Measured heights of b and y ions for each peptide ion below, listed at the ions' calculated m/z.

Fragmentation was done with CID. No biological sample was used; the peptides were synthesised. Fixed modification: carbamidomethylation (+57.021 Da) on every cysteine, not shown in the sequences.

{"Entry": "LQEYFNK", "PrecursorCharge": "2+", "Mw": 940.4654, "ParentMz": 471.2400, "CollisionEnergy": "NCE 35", "mz": [700.33, 242.15, 571.29, 414.70, 371.19, 828.39, 408.22, 534.26, 261.16, 681.32, 795.37], "intensity": [100.0, 28.0, 15.0, 8.0, 7.0, 7.0, 4.0, 4.0, 3.0, 2.0, 2.0], "ion": ["y5", "b2", "y4", "y6^2", "b3", "y6", "y3", "b4", "y2", "b5", "b6"]}

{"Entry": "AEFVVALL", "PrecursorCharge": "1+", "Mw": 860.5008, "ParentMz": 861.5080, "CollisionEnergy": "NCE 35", "mz": [730.41, 617.33, 546.29, 447.22, 661.43], "intensity": [100.0, 27.0, 10.0, 3.0, 1.0], "ion": ["b7", "b6", "b5", "b4", "y6"]}

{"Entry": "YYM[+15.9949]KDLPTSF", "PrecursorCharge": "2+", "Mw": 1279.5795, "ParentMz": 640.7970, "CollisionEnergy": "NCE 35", "mz": [830.38, 451.22, 954.46, 558.26, 1028.48, 807.42, 253.12, 559.27, 564.30, 717.29, 474.17, 327.13, 514.74, 927.43, 1115.51, 354.17, 415.69, 602.26, 1117.52, 464.22, 679.33], "intensity": [100.0, 80.0, 34.0, 33.0, 20.0, 16.0, 12.0, 10.0, 9.0, 9.0, 8.0, 7.0, 6.0, 5.0, 5.0, 3.0, 3.0, 3.0, 2.0, 1.0, 1.0], "ion": ["b6", "y4", "y8", "b9^2", "b8", "y7", "y2", "y9^2", "y5", "b5", "b3", "b2", "b8^2", "b7", "b9", "y3", "b6^2", "b4", "y9", "b7^2", "y6"]}

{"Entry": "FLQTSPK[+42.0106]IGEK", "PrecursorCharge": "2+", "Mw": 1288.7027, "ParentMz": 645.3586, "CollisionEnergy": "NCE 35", "mz": [713.42, 901.50, 515.28, 800.45, 577.30, 1029.56, 333.18, 389.22, 446.26, 490.27, 957.54, 261.16, 844.46, 357.21, 1143.60, 572.31, 400.73, 616.37, 1014.56, 276.16], "intensity": [100.0, 71.0, 56.0, 49.0, 28.0, 27.0, 21.0, 17.0, 15.0, 14.0, 13.0, 11.0, 7.0, 6.0, 6.0, 5.0, 2.0, 2.0, 2.0, 1.0], "ion": ["y6", "y8", "y9^2", "y7", "b5", "y9", "y3", "b3", "y4", "b4", "b8", "b2", "b7", "y6^2", "b10", "b10^2", "y7^2", "y5", "b9", "y2"]}

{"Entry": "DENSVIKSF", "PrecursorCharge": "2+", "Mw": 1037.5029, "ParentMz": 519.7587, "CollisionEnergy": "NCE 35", "mz": [494.30, 381.21, 253.12, 658.30, 437.22, 873.43, 593.37, 794.44, 545.22, 166.09, 446.15, 786.40, 245.08, 680.40, 359.12, 397.72, 340.70, 393.70, 462.25], "intensity": [100.0, 74.1, 55.3, 54.1, 50.6, 47.1, 44.7, 37.6, 32.9, 30.6, 28.2, 27.1, 24.7, 22.4, 11.8, 9.4, 3.5, 3.5, 2.4], "ion": ["y4", "y3", "y2", "b6", "b8^2", "b8", "y5", "y7", "b5", "y1", "b4", "b7", "b2", "y6", "b3", "y7^2", "y6^2", "b7^2", "y8^2"]}

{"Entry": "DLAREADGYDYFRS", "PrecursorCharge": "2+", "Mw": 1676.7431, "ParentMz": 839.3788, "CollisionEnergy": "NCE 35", "mz": [771.36, 907.39, 781.87, 572.28, 1106.47, 786.86, 656.34, 991.45, 1093.46, 725.32, 1022.42, 1222.50, 687.31, 1269.54, 553.74, 585.30, 689.80, 828.38, 409.22, 456.26, 611.75, 635.27, 850.37, 1416.61, 300.16, 708.81], "intensity": [100.0, 98.0, 87.0, 51.0, 47.0, 19.0, 15.0, 11.0, 7.0, 6.0, 5.0, 5.0, 4.0, 4.0, 3.0, 3.0, 3.0, 3.0, 2.0, 2.0, 2.0, 2.0, 2.0, 2.0, 1.0, 1.0], "ion": ["b7", "y7", "y13^2", "y4", "b10", "b13^2", "b6", "b9", "y9", "y12^2", "y8", "y10", "y5", "b11", "b10^2", "b5", "y11^2", "b8", "y3", "b4", "y10^2", "b11^2", "y6", "b12", "b3", "b12^2"]}

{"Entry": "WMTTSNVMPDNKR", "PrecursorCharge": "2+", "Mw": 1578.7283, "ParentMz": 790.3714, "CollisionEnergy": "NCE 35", "mz": [629.34, 760.38, 631.81, 697.33, 417.26, 973.49, 1060.52, 859.45, 1262.62, 1161.57, 951.41, 530.76, 820.37, 581.29, 532.28, 703.32, 1163.49, 1405.62, 419.17, 721.30, 430.23, 318.13, 607.25, 303.21, 487.25, 520.22, 1048.46, 380.69], "intensity": [100.0, 81.7, 43.0, 30.1, 22.6, 22.6, 21.5, 20.4, 20.4, 12.9, 10.8, 9.7, 9.7, 8.6, 7.5, 6.5, 6.5, 6.5, 5.4, 5.4, 4.3, 3.2, 3.2, 2.1, 2.1, 2.1, 2.1, 1.1], "ion": ["y5", "y6", "y11^2", "y12^2", "y3", "y8", "y9", "y7", "y11", "y10", "b8", "y9^2", "b7", "y10^2", "y4", "b12^2", "b10", "b12", "b3", "b6", "y7^2", "b2", "b5", "y2", "y8^2", "b4", "b9", "y6^2"]}

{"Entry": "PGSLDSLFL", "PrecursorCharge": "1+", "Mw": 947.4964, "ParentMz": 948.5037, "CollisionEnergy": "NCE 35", "mz": [470.22, 817.41, 670.34, 557.26, 355.20], "intensity": [100.0, 40.0, 27.0, 10.0, 5.0], "ion": ["b5", "b8", "b7", "b6", "b4"]}

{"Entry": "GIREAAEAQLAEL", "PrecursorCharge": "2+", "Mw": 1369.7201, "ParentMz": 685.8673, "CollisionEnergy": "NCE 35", "mz": [620.32, 555.80, 1110.59, 1039.55, 926.47, 520.28, 798.41, 727.37, 573.32, 598.33, 644.36, 327.21, 445.27, 657.36, 527.29, 332.18, 261.14, 456.26, 773.40, 844.44, 299.67, 600.81, 1044.52, 463.74, 915.48], "intensity": [100.0, 50.0, 39.0, 33.0, 28.0, 24.0, 18.0, 17.0, 12.0, 11.0, 10.0, 9.0, 8.0, 8.0, 7.0, 6.0, 5.0, 4.0, 4.0, 4.0, 3.0, 3.0, 3.0, 2.0, 1.0], "ion": ["b12^2", "b11^2", "b11", "b10", "b9", "b10^2", "b8", "b7", "y5", "b6", "y6", "b3", "y4", "y12^2", "b5", "y3", "y2", "b4", "y7", "y8", "b6^2", "y11^2", "y10", "b9^2", "y9"]}

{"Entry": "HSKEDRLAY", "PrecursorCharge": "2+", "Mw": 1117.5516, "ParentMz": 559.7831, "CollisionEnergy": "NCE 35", "mz": [469.25, 894.47, 491.25, 766.37, 981.50, 225.10, 522.30, 637.33, 433.73, 482.24, 597.26, 182.08, 447.74], "intensity": [100.0, 87.5, 68.8, 50.0, 50.0, 43.8, 31.2, 31.2, 12.5, 12.5, 12.5, 6.2, 6.2], "ion": ["b8^2", "y7", "y8^2", "y6", "y8", "b2", "y4", "y5", "b7^2", "b4", "b5", "y1", "y7^2"]}

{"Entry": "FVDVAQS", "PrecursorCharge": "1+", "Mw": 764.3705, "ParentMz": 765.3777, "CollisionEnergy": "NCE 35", "mz": [660.34, 532.28, 461.24, 362.17, 519.24, 305.15, 404.21, 234.11, 247.14], "intensity": [100.0, 61.0, 26.0, 19.0, 6.0, 3.0, 3.0, 2.0, 2.0], "ion": ["b6", "b5", "b4", "b3", "y5", "y3", "y4", "y2", "b2"]}

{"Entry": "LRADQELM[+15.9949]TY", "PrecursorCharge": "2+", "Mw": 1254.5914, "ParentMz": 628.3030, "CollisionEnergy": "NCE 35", "mz": [537.77, 973.48, 826.44, 283.13, 430.16, 713.36, 487.24, 584.32, 1074.52, 456.26, 543.25, 986.41, 270.19, 800.35, 672.29, 182.08, 341.23], "intensity": [100.0, 86.0, 59.0, 48.0, 26.0, 23.0, 14.0, 14.0, 12.0, 11.0, 11.0, 7.0, 6.0, 5.0, 4.0, 2.0, 1.0], "ion": ["b9^2", "b8", "b7", "y2", "y3", "b6", "b8^2", "b5", "b9", "b4", "y4", "y8", "b2", "y6", "y5", "y1", "b3"]}

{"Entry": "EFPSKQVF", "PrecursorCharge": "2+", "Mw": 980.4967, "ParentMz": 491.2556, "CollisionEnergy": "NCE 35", "mz": [353.20, 705.39, 166.09, 408.72, 277.12, 816.43, 461.20, 393.21, 426.73, 265.15, 521.31, 261.16, 359.18, 608.34, 295.15], "intensity": [100.0, 40.0, 31.0, 17.0, 13.0, 13.0, 5.0, 4.0, 4.0, 3.0, 3.0, 2.0, 2.0, 2.0, 1.0], "ion": ["y6^2", "y6", "y1", "b7^2", "b2", "b7", "b4", "y3", "y7^2", "y2", "y4", "y4^2", "b6^2", "y5", "b5^2"]}